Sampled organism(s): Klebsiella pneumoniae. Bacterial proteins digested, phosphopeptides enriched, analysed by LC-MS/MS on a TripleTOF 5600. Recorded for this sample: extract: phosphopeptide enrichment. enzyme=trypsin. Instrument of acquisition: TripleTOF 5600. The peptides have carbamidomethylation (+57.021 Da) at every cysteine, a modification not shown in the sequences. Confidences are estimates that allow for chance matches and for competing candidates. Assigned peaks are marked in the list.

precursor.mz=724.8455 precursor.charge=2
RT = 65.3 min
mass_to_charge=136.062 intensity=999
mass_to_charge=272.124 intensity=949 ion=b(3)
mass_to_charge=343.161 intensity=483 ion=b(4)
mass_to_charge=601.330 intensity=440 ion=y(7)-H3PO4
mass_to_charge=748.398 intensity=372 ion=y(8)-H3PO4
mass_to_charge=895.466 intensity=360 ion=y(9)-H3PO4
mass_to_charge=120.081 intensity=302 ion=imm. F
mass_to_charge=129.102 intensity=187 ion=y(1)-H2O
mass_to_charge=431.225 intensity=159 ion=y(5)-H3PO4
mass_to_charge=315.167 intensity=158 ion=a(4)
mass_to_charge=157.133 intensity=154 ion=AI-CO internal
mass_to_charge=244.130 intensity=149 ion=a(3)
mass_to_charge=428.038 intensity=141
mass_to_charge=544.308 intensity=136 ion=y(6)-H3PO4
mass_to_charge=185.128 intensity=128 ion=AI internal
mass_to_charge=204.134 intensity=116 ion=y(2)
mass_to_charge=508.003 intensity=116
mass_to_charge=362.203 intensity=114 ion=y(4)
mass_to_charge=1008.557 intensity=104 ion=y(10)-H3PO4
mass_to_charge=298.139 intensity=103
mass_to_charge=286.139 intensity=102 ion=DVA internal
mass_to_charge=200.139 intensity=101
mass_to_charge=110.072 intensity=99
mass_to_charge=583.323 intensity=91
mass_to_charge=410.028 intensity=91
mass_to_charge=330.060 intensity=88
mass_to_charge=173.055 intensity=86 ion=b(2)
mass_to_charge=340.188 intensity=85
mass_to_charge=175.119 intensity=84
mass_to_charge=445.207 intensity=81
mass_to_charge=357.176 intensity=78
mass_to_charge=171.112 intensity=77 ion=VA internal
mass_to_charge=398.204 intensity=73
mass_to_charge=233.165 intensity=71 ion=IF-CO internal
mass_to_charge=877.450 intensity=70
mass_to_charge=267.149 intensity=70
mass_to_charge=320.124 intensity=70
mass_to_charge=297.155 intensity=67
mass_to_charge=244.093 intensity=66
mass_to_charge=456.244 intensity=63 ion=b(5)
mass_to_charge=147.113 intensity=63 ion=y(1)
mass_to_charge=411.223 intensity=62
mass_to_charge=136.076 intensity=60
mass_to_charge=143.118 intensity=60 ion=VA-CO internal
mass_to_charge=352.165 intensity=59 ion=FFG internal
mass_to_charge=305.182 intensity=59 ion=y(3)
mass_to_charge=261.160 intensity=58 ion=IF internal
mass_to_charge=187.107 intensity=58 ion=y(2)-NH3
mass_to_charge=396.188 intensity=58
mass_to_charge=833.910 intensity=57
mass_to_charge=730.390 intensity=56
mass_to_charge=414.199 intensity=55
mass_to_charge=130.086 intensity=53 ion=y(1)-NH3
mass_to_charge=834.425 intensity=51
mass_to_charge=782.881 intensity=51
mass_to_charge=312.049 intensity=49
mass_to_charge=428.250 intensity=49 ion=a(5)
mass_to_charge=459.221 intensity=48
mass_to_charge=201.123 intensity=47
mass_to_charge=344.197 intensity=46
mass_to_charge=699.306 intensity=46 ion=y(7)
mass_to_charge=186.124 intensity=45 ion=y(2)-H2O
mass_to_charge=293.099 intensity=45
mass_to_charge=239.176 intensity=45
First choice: GDVAIFFGLS(+79.97)GTGK
ID confidence: 50%
Alternative assignments: GDVALFFGLS(+79.97)GTGK (50%)
Mass alone cannot separate the I and L versions.
Observed mass: 1447.676 Da